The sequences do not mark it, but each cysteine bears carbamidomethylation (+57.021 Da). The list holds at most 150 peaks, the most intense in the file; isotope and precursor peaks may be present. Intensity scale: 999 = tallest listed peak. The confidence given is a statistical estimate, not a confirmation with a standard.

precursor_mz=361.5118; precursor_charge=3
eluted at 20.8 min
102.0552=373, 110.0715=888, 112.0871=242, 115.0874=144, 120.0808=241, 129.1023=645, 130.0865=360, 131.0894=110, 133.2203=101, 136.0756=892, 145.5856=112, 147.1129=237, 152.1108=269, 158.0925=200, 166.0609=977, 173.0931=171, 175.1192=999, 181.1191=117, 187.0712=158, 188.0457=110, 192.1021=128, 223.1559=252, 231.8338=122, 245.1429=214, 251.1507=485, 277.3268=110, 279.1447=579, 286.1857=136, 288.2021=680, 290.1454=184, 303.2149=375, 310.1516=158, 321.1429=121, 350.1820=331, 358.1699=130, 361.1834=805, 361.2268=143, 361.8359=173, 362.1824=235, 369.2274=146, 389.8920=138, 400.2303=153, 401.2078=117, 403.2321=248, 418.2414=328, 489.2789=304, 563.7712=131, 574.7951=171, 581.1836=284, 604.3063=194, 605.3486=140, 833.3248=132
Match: (fo)-HIAEDADRK
P(correct): 85%
Competing matches: another sequence or form, 15%
Chemical formula: C44H71N15O17
Calculated mass: 1081.5152 Da
Measured neutral mass: 1081.514 Da
Fragment ions:
b(1): 166.0609
H immonium: 110.0715
y(1)-H2O: 129.1023
b(2): 279.1447
a(2): 251.1507
y(2): 303.2149
E immonium: 102.0552
y(1)-NH3: 130.0865
b(3): 350.1820
y(3): 418.2414
y(4): 489.2789
y(2)^2+: 152.1108
R-NH3 immonium: 112.0871
y(1): 147.1129
y(4)^2+: 245.1429
y(5): 604.3063
internal DA: 187.0712
y(3)-H2O: 400.2303
y(2)-NH3: 286.1857
y(6)-H2O^2+: 358.1699

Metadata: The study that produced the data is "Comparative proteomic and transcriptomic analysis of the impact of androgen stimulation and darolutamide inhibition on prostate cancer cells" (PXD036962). organism=Homo sapiens. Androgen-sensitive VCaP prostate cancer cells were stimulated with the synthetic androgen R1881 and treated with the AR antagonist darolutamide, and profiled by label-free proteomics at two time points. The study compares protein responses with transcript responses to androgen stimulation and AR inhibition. Sample details: strain: VCaP; material: prostate cancer cell line. Cleaved with trypsin. How were the spectra acquired? On Q Exactive Plus, using HCD.